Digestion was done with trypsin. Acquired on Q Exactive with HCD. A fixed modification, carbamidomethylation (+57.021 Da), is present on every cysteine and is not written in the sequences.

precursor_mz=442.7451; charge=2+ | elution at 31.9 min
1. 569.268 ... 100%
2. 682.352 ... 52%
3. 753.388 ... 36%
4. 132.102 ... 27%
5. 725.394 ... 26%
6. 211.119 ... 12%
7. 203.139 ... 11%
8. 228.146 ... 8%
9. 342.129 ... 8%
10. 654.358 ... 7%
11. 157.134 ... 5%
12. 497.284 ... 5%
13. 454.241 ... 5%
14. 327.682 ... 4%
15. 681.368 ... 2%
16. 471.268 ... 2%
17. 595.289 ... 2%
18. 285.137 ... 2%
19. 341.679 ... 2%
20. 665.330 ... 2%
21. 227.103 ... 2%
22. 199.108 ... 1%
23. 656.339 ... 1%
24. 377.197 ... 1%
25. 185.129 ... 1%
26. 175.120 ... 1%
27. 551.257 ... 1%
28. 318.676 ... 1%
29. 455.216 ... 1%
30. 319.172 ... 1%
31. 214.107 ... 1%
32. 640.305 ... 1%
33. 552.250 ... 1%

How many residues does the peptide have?
The peptide has 8 residues.

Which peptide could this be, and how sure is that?
ARPEDLAI
Estimated confidence: confident
Other candidates: nothing close

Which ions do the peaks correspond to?
132.102 y1, 185.129 y2-H2O, 199.108 internal PE-CO, 203.139 y2, 211.119 b2-NH3, 227.103 internal PE, 228.146 b2, 285.137 b5++, 341.679 b6++, 342.129 internal PED, 377.197 b7++, 454.241 b4, 455.216 internal PEDL, 551.257 b5-H2O, 569.268 b5, 654.358 a6, 665.330 b6-NH3, 682.352 b6, 725.394 a7, 753.388 b7

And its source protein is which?
Gap junction alpha-3 protein (GJA3, Q9Y6H8), residues 428 to 435.

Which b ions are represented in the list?
b2, b4, b5, b6 and b7.

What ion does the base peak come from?
The peak at m/z 569.268 comes from b5, that is, the first 5 residues (ARPED), charge 1+.

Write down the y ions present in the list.
y1 and y2.